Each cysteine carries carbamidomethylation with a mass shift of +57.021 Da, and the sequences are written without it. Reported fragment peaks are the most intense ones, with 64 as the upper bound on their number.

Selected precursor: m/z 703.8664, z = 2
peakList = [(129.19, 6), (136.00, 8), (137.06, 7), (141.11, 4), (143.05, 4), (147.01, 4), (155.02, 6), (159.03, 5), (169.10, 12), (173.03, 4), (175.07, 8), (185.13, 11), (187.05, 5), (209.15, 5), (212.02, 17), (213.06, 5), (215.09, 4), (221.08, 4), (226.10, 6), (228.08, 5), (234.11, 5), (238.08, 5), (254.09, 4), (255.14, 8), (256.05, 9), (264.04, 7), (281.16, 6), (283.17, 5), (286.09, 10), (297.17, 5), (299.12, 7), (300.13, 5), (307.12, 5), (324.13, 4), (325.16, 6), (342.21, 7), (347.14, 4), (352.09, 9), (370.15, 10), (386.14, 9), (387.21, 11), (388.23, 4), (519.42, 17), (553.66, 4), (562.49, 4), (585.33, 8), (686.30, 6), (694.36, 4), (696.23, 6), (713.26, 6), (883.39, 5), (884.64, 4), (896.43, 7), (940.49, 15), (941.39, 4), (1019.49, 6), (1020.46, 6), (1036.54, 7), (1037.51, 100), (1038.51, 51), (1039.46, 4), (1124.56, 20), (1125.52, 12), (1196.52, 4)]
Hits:
  GGPASPGGLQGLETR[Label:13C(6)15N(4)] | very high
Mods: a heavy SILAC label on R15 | Chemical formula: C52[13C]6H97N15[15N]4O21 | Calculated mass: 1405.7189 Da | Error: -0.5 ppm | Cleavages seen: 9 of 14 | Source protein: Holliday junction recognition protein (HJURP, Q8NCD3) | Organism: Homo sapiens | Stretches of unproven order: G1-P3, G8-L9, G11-E13
Identified fragments: 1037.51 y10, 1038.51 y10 iso1, 1124.56 y11, 519.42 y10^2, 212.02 b3, 940.49 y9, 1125.52 y11 iso1, 185.13 y1, 370.15 b5, 286.09 y2, 352.09 b5-18, 585.33 y5, 255.14 a4, 342.21 a5, 713.26 y6, 1020.46 y10-17, 1019.49 y10-18, 283.17 b4, 883.39 y8, 694.36 b9, 941.39 y9 iso1

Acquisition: This one is from Homo sapiens. Instrument | Orbitrap Fusion. The fragment scans are low resolution (about ±0.5 m/z).